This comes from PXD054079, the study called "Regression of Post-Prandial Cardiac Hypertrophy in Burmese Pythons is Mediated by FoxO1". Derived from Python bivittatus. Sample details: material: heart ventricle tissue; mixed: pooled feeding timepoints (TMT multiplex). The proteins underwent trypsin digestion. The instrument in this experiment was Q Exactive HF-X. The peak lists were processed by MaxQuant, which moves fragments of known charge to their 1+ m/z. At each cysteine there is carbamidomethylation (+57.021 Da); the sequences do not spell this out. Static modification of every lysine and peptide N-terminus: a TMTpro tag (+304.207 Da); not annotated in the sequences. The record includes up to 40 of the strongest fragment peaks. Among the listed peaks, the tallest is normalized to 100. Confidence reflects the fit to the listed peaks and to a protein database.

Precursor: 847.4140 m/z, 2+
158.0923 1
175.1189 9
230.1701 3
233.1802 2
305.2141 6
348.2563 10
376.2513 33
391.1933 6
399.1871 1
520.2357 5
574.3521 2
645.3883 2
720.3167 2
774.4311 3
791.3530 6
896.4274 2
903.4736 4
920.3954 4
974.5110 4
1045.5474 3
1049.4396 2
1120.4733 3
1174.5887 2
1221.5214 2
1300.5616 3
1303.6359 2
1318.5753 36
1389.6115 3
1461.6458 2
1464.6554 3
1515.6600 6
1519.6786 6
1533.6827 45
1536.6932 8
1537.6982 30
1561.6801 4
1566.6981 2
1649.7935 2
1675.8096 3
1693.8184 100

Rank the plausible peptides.
* APTAEEAAEESER [99%]

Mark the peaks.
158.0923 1 y1-NH3+
175.1189 9 y1+
230.1701 3 n/a
233.1802 2 n/a
305.2141 6 intact tag
348.2563 10 a1+
376.2513 33 b1+
391.1933 6 y3+
399.1871 1 internal PTAE
520.2357 5 y4+
574.3521 2 b3+
645.3883 2 b4+
720.3167 2 y6+
774.4311 3 b5+
791.3530 6 y7+
896.4274 2 n/a
903.4736 4 b6+
920.3954 4 y8+
974.5110 4 b7+
1045.5474 3 b8+
1049.4396 2 y9+
1120.4733 3 y10+
1174.5887 2 b9+
1221.5214 2 y11+
1300.5616 3 y12-H2O+
1303.6359 2 b10+
1318.5753 36 y12+
1389.6115 3 n/a
1461.6458 2 n/a
1464.6554 3 n/a
1515.6600 6 n/a
1519.6786 6 n/a
1533.6827 45 n/a
1536.6932 8 n/a
1537.6982 30 n/a
1561.6801 4 n/a
1566.6981 2 n/a
1649.7935 2 n/a
1675.8096 3 n/a
1693.8184 100 p+

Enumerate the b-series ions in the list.
b1, b3, b4, b5, b6, b7, b8, b9 and b10.

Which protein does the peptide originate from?
Asparagine synthetase [glutamine-hydrolyzing] (ASNS, A0A9F2QWA8), residues 380 to 392.

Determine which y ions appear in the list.
y1, y3, y4, y6, y7, y8, y9, y10, y11 and y12.